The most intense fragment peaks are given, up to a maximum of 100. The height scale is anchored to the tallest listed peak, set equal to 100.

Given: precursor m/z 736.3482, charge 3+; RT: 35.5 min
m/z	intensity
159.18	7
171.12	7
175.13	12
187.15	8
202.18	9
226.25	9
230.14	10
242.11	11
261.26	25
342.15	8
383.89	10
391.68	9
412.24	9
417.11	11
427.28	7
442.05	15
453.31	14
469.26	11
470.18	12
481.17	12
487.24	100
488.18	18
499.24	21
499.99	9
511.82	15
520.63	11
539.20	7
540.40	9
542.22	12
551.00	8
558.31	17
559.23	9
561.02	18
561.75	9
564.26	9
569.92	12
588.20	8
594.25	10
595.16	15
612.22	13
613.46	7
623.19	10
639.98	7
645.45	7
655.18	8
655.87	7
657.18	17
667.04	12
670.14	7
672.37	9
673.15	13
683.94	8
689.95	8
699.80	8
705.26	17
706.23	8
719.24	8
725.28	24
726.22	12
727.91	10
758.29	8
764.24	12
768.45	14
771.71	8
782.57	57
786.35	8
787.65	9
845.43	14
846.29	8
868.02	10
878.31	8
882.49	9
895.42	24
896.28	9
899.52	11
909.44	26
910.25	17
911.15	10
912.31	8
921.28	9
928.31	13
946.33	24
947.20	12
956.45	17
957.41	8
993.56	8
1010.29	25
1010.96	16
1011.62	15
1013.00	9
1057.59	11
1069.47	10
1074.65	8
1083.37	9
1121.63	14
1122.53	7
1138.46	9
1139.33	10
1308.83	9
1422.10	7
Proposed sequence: SSPGTQDLLGIQTGM(+15.99)M(+15.99)APENK
Conf.: very strong
Calculated mass: 2206.0246 Da; Error: -0.8 ppm; Bond coverage: 10 of 20; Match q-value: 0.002; Taxon: Homo sapiens
Assignments:
- 175.13: b_2
- 261.26: y_2
- 412.24: b_5-H2O
- 469.26: y_4-H2O
- 487.24: y_4
- 488.18: y_4 13C
- 558.31: y_5 or b_6
- 569.92: y_10++
- 673.15: b_7
- 705.26: y_6
- 706.23: y_6 13C
- 758.29: a_8
- 786.35: b_8
- 882.49: b_9-NH3
- 899.52: b_9
- 909.44: y_8 or b_18++
- 956.45: b_10
- 957.41: b_10 13C
- 1010.29: y_9
- 1069.47: b_11
- 1138.46: y_10

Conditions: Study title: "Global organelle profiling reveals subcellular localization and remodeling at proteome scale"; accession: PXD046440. Species in the dataset: Homo sapiens and Human coronavirus OC43. Conditions of this sample: strain: HEK293; material: cells. Enzyme used for proteolysis: trypsin. Fragmentation was carried out by HCD, with Orbitrap Fusion Lumos as the instrument. Expect fragment mass errors of up to 0.5 m/z.